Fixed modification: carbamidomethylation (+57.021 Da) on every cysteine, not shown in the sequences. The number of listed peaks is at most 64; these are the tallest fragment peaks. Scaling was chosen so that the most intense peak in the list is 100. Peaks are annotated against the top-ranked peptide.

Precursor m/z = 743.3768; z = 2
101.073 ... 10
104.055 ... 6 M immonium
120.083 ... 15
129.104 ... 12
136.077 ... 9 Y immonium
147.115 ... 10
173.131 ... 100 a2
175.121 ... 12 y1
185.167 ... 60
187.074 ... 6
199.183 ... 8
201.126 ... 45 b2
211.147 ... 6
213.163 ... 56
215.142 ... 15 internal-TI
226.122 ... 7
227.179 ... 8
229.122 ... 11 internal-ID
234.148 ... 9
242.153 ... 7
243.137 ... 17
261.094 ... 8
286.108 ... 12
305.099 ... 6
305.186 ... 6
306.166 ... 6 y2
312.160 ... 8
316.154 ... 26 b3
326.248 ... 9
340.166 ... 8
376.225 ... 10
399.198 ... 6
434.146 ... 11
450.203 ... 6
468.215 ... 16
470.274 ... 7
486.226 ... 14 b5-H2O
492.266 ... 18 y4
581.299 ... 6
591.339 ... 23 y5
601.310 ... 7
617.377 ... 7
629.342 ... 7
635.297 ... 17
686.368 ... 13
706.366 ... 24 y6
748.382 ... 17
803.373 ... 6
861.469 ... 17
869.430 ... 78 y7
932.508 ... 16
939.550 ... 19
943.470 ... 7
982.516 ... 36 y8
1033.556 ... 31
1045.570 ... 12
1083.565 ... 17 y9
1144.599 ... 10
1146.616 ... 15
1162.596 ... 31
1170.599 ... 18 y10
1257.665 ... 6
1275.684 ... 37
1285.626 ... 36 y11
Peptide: SIDSTIYDVSVMR (near certain)
Modifications: none | Chemical formula: C63H104N16O23S | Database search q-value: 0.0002 | Source protein: HpcH/HpaI aldolase/citrate lyase family protein (RAK27_13175, A0AAW9JWD8) | Position in protein: 229-241 | Organism: Carnobacterium maltaromaticum | Neutral mass: 1484.739 Da | Residues whose order the peaks leave open: S1-I2, S10-V11

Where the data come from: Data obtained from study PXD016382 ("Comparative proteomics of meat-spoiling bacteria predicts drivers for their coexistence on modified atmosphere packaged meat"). Experimental condition: material: bacterial cells; medium: meat simulation medium; time: exponential growth phase. Enzyme: trypsin. For these measurements the instrument was Q Exactive HF-X and fragmentation was done by HCD.